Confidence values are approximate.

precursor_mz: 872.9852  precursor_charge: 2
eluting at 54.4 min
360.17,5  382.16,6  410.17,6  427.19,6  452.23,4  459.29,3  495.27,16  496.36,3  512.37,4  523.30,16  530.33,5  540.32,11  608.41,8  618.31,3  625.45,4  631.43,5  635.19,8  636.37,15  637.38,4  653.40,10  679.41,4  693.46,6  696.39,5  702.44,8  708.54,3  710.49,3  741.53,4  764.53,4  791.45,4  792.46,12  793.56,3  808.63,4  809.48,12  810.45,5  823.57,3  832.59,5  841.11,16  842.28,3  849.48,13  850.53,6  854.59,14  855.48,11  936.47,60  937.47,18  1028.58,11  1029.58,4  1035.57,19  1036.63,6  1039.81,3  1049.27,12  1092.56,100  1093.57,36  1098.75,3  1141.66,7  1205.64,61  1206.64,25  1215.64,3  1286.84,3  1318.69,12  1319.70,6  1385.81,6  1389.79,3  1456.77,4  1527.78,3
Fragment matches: y4 360.17, y5 459.29, y6 530.33, y7 631.43, y8 702.44, y9 849.48, y10 936.47, y11 1035.57, y12 1092.56, y13 1205.64, y14 1318.69, y15 1389.79, b5 427.19, b6 540.32, b7 653.40, b8 710.49, b9 809.48, b13 1215.64, b15 1385.81, b16 1456.77, b17 1527.78, b5-NH3 410.17, b6-NH3 523.30, b7-NH3 636.37, b8-NH3 693.46, b9-H2O 791.45, b9-NH3 792.46, a7 625.45, b7-NH3 M+1 637.38, b9-NH3 M+1 793.56, b9 M+1 810.45, y9 M+1 850.53, y10 M+1 937.47, y11 M+1 1036.63, y12 M+1 1093.57, y13 M+1 1206.64, y14 M+1 1319.70
Proposed peptides:
- LGANAILGVSM(+15.99)ATAVAAAK, 99%
Monoisotopic mass: 1743.9553 Da | Mass error: +0.3 ppm | Bonds covered: 14 of 18 | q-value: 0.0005 | Order not shown by the fragments: L1-N4, A18-K19

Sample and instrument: The proteins underwent trypsin digestion. Setup: LTQ Orbitrap Velos, CID. Fragment masses are of low resolution, good to about 0.5 m/z.